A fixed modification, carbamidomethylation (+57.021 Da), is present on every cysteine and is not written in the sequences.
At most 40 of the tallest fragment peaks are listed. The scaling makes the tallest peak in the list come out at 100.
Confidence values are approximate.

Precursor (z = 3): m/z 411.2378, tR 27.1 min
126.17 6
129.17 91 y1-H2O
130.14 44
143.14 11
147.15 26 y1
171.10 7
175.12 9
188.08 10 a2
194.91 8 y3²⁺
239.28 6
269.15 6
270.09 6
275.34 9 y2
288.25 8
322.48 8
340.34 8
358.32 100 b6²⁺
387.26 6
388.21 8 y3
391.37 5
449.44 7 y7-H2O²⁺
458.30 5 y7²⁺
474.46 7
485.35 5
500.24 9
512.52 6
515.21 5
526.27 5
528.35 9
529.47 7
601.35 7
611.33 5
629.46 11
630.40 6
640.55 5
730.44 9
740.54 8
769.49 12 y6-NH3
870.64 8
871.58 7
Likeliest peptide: NTTERLELKK
Probability: 95%
Modifications: none
Precursor mass error: -1.3 ppm
Bonds covered: 5 of 9
Residues whose order the peaks leave open: N1-T3, E4-L6

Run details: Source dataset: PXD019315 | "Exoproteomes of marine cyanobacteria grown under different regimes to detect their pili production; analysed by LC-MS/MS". Sample source (organism): Synechococcus sp. Conditions of this sample: strain: WH7803; genotype: wild type; medium: ASW medium. Proteins were subjected to digestion with trypsin. Note that the data were acquired on Orbitrap Fusion with HCD fragmentation. Low-resolution MS/MS; allow 0.5 m/z on fragment masses.